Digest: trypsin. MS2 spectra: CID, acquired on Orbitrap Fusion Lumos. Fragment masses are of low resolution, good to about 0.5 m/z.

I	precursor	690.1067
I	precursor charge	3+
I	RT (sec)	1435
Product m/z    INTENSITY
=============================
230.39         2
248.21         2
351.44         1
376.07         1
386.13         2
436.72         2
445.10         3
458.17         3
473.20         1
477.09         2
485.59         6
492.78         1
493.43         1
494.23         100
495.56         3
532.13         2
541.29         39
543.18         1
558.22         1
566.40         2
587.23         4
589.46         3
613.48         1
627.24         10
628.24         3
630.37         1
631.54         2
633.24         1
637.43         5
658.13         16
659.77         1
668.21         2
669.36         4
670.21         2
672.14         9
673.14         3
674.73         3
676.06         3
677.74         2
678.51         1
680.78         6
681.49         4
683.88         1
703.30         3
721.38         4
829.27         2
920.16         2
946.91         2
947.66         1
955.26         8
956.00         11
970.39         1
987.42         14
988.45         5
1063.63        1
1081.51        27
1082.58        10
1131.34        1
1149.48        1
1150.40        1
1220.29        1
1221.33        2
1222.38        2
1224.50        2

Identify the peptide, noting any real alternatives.
(tmt)-K(tmt)REDPK(tmt)PGPK(tmt) [99%]

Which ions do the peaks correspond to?
b(4)^2+ 494.23, y(6)^2+ 541.29, y(6) 1081.51, b(4) 987.42, y(4) 627.24, y(6) isotope 1082.58, b(4) isotope 988.45, b(6)^2+ 721.38, b(1) 587.23, y(4) isotope 628.24

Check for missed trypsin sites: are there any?
Total missed: 2 (after K1 and R2).